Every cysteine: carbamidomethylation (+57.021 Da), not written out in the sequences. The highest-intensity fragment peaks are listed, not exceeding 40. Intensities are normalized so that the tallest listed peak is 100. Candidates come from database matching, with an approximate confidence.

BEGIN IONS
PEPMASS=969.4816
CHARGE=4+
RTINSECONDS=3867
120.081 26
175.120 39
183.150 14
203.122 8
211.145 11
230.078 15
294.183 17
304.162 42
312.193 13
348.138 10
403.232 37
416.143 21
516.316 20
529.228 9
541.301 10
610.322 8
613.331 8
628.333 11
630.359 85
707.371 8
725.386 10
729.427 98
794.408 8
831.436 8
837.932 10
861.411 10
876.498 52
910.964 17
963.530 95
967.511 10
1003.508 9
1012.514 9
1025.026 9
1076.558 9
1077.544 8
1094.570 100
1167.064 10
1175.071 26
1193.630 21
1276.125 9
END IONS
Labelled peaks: 175.120 y1, 304.162 y2, 403.232 y3, 516.316 y4, 630.359 y5, 729.427 y6, 876.498 y7, 963.530 y8, 1094.570 y9, 1193.630 y10, 1276.125 b24²⁺, 613.331 y5-NH3, 1076.558 y9-H2O, 1077.544 y9-NH3, 861.411 y15-H2O²⁺, 725.386 b7-H2O, 1003.508 b19-NH3²⁺, 183.150 internal PL-CO, 211.145 internal PL, 230.078 internal ND, 294.183 internal TPL-H2O, 312.193 internal TPL, 416.143 internal NDAD, 541.301 internal PLTTQ, 628.333 internal PLTTQS, 120.081 imm F
Putative IDs:
#1 TTPLTTQSPPLASLHDTNFLNDADMVMSFVNLVER - high
Modified residues: none | Molecular formula: C169H268N44O56S2 | Mass error: +1.4 ppm | Protein match: Bone morphogenetic protein 5 (BMP5, P22003) | Organism: Homo sapiens | Neutral mass: 3873.897 Da

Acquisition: Sample species: Homo sapiens. Proteolysis was carried out with trypsin. Fragmentation = HCD.